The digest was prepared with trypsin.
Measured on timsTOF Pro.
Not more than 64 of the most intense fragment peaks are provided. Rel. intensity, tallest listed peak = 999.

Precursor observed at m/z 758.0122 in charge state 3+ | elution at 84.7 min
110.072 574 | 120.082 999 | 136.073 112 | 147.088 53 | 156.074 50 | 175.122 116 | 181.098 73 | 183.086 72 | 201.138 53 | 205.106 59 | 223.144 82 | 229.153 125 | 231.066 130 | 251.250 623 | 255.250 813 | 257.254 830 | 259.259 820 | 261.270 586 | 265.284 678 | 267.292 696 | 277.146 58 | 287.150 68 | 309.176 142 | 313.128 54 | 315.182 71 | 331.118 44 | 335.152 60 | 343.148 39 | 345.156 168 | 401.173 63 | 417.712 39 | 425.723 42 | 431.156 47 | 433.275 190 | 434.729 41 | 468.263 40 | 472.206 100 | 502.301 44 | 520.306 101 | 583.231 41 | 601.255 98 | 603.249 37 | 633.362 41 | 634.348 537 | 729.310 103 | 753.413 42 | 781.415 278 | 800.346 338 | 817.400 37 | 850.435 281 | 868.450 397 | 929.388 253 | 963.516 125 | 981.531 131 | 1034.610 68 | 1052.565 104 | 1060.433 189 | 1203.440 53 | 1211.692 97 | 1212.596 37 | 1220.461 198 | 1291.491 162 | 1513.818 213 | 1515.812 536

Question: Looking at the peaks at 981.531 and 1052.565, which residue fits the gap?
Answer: It works out to 71.034, which fits alanine (A) (residue mass 71.037).

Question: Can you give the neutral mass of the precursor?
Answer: The m/z less the proton mass (1.00728), all multiplied by 3, is 2271.015 Da.

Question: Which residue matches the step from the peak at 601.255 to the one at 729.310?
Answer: For a gap of 128.055, the match is glutamine (Q), with residue mass 128.059.

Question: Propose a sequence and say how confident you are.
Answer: (+304.21)-QSNFSLAC(+57.02)MEAQEHC(+57.02)R
Match confidence: 0.99

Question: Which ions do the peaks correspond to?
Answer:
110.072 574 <immonium H> | 120.082 999 <immonium F> | 136.073 112 <?> | 147.088 53 <?> | 156.074 50 <?> | 175.122 116 <y1> | 181.098 73 <?> | 183.086 72 <?> | 201.138 53 <?> | 205.106 59 <?> | 223.144 82 <?> | 229.153 125 <?> | 231.066 130 <?> | 251.250 623 <?> | 255.250 813 <?> | 257.254 830 <?> | 259.259 820 <?> | 261.270 586 <?> | 265.284 678 <?> | 267.292 696 <?> | 277.146 58 <?> | 287.150 68 <?> | 309.176 142 <?> | 313.128 54 <?> | 315.182 71 <?> | 331.118 44 <?> | 335.152 60 <y2> | 343.148 39 <?> | 345.156 168 <?> | 401.173 63 <?> | 417.712 39 <?> | 425.723 42 <?> | 431.156 47 <?> | 433.275 190 <b1> | 434.729 41 <?> | 468.263 40 <?> | 472.206 100 <y3> | 502.301 44 <b2-H2O> | 520.306 101 <b2> | 583.231 41 <y4-H2O> | 601.255 98 <y4> | 603.249 37 <?> | 633.362 41 <?> | 634.348 537 <b3> | 729.310 103 <y5> | 753.413 42 <?> | 781.415 278 <b4> | 800.346 338 <y6> | 817.400 37 <?> | 850.435 281 <b5-H2O> | 868.450 397 <b5> | 929.388 253 <y7> | 963.516 125 <b6-H2O> | 981.531 131 <b6> | 1034.610 68 <?> | 1052.565 104 <b7> | 1060.433 189 <y8> | 1203.440 53 <y9-NH3> | 1211.692 97 <?> | 1212.596 37 <b8> | 1220.461 198 <y9> | 1291.491 162 <y10> | 1513.818 213 <?> | 1515.812 536 <?>